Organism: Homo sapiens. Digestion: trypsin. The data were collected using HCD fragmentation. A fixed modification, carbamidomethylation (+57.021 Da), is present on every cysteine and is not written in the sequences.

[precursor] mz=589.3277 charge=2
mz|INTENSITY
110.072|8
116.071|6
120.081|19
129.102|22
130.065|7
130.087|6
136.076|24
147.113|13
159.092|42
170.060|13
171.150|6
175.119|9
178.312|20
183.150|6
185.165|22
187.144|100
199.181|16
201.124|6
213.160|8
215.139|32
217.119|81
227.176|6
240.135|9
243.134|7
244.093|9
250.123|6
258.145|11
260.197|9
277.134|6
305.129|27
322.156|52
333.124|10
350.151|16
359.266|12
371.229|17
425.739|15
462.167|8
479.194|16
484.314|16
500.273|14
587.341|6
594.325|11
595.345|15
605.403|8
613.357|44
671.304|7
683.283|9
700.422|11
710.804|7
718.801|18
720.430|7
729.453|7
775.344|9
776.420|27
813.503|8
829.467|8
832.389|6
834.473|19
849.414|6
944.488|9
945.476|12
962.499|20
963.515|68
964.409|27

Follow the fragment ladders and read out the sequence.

The precursor sits at m/z 589.3277 with charge 2+, so the neutral mass is 1176.641 Da.

The y ladder begins at 19.018 (water plus a proton) and is read from the C-terminus:
y1 147.113: +128.095 = K
y2 260.197: +113.084 = L/I
y3 359.266: +99.069 = V
y5 605.403: +246.137 = tentatively F + V, order unknown
y6 720.430: +115.027 = D
y7 834.473: +114.043 = N
y8 963.515: +129.042 = E
Last y -> MH+ (whole peptide): 214.13 = tentatively L/I + T, order unknown

Together the steps give <gap 214.13>END<gap 246.137>VLK, with each open stretch written as its mass. L is written for L/I.

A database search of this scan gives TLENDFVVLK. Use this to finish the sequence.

Gap 214.13 -> TL (214.132)
Gap 246.137 -> FV (246.137)
Total: 1176.639 Da calculated, 1176.641 Da from the precursor.

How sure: 0.99
Fragment matches:
147.11 y1
260.20 y2
359.27 y3
605.40 y5
720.43 y6
834.47 y7
963.52 y8
215.14 b2
129.10 y1-H2O
130.09 y1-NH3
187.14 a2
120.08 F immonium